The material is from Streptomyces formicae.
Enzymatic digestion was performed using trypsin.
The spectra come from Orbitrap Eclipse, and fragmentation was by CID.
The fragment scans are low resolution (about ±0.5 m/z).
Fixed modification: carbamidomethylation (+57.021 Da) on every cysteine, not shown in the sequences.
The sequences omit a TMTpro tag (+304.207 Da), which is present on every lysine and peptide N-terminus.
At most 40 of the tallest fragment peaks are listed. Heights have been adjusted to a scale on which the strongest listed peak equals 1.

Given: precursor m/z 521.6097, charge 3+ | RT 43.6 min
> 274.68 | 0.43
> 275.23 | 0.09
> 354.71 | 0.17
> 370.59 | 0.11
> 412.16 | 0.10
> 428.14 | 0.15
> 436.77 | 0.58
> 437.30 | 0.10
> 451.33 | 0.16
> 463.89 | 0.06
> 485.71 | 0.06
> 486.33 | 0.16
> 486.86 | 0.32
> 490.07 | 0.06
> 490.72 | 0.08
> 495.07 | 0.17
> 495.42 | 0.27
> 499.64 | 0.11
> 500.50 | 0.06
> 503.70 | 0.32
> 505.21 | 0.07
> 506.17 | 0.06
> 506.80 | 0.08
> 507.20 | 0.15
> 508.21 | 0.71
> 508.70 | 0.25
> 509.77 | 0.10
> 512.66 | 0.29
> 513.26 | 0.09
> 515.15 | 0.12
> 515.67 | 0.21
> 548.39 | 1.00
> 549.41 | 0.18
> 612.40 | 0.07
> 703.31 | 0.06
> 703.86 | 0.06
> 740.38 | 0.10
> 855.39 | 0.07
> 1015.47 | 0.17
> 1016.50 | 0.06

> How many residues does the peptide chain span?
A total of 8 residues.

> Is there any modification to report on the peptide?
Modifications to report: none.

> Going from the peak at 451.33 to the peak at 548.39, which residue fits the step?
Observed difference: 97.06. Matching residue: proline (P). Residue mass: 97.05.

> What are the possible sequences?
  SGYQDCPK (prob. 99%)

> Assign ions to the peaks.
  274.68 y(2)^2
  354.71 y(3)^2
  370.59 b(4)^2
  412.16 y(4)^2
  428.14 b(5)^2
  451.33 y(1)
  508.21 b(6)^2
  515.67 prec-H2O^3
  548.39 y(2)
  549.41 y(2)+i
  612.40 b(3)
  740.38 b(4)
  855.39 b(5)
  1015.47 b(6)
  1016.50 b(6)+i